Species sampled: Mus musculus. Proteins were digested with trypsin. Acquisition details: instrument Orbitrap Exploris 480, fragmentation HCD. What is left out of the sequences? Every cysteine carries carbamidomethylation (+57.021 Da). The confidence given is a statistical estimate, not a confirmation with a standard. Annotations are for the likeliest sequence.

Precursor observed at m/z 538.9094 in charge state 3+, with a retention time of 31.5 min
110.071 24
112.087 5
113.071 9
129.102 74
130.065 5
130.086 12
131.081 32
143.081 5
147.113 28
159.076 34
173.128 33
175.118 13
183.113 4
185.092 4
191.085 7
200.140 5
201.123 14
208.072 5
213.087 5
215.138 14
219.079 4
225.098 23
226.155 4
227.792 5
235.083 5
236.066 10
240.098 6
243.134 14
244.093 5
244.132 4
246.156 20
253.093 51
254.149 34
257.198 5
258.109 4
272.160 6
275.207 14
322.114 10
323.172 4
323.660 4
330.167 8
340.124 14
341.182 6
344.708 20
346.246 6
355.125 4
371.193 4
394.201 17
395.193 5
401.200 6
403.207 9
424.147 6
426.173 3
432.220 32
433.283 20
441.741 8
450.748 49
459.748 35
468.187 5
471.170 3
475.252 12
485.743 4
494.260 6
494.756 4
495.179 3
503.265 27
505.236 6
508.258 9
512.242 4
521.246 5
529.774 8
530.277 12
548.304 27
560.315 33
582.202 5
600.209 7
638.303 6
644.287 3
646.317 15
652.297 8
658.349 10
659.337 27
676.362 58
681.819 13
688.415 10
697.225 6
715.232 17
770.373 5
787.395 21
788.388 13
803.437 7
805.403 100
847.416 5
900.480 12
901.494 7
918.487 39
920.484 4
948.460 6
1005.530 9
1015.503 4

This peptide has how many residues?
Peptide length = 14 residues.

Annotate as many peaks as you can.
y1 +R = 175.118 | y2 +A = 246.156 | y4 +GE = 432.220 | y5 +K = 560.315 | y6 +K = 688.415 | y6²⁺ = 344.708 | y7 +D = 803.437 | y8 +P = 900.480 | y8²⁺ = 450.748 | y9²⁺ +D = 508.258 | y11²⁺ +ME = 638.303 | y12²⁺ +S = 681.819 | b2 +DH = 253.093 | b3 +S = 340.124 | b4 +M = 471.170 | b5 +E = 600.209 | b6 +D = 715.232 | y8-H2O²⁺ = 441.741 | b2-H2O = 235.083 | b3-H2O = 322.114 | b5-H2O = 582.202 | b6-H2O = 697.225 | a2 = 225.098 | int(GEA-H2O) = 240.098 | int(GEA) = 258.109 | int(PDK) = 341.182 | immonium H = 110.071 | immonium R-NH3 = 112.087

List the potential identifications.
DHSMEDPDKKGEAR
Probability: 99%
Lower-ranked matches: none close
Probably mixed in: ASLEQDSAKK/2 at m/z 538.78, with y1 = 147.113 | b2 = 159.076 | b3 = 272.160 | y2 = 275.207 | y3 = 346.246 | b4 = 401.200 | y5 = 548.304 | b6 = 644.287 | y6 = 676.362 | y7 = 805.403 | y8 = 918.487